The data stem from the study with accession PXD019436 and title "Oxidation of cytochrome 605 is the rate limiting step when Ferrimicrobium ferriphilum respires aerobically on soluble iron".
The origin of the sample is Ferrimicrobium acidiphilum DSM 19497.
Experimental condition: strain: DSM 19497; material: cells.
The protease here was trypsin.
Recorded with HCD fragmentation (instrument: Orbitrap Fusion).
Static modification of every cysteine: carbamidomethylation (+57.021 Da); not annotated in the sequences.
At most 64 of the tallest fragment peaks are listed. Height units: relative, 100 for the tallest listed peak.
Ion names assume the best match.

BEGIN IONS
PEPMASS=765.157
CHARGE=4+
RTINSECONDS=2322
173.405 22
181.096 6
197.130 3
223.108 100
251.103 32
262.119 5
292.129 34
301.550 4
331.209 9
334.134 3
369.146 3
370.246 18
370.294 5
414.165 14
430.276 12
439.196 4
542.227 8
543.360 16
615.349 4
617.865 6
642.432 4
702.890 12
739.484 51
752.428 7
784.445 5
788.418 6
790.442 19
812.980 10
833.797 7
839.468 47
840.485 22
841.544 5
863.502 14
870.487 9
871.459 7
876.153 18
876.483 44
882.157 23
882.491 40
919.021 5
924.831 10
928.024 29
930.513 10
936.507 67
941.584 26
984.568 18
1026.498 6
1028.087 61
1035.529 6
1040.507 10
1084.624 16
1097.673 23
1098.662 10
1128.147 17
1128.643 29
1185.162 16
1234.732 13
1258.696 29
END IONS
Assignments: 331.21 y3+ | 430.28 y4+ | 543.36 y5+ | 642.43 y6+ | 739.48 y7+ | 370.25 y7++ | 941.58 y9+ | 1097.67 y11+ | 1234.73 y12+ | 617.87 y12++ | 812.98 y15++ | 863.50 y16++ | 928.02 y17++ | 984.57 y18++ | 1028.09 y19++ | 1084.62 y20++ | 1128.15 y21++ | 752.43 y21+++ | 1185.16 y22++ | 790.44 y22+++ | 1258.70 y23++ | 839.47 y23+++ | 882.16 y24+++ | 936.51 y25+++ | 251.10 b2+ | 414.17 b3+ | 542.23 b4+ | 919.02 y17-H2O++ | 223.11 a2+ | 197.13 PV internal | 262.12 FN internal | 292.13 YQ internal | 439.20 YQF internal | 882.49 y24+++ 13C | 1128.64 y21++ 13C
Match: SYYQFNSLSIETYKVHGVTTPVIVGVR (confident)
Mods: none; Formula: C141H217N35O41; Cleavages seen: 19 of 26; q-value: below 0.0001; Taxon: Ferrimicrobium acidiphilum; Measured neutral mass: 3056.599 Da; Stretches of unproven order: S1-Y2, Y13-V15, G17-V18, G25-R27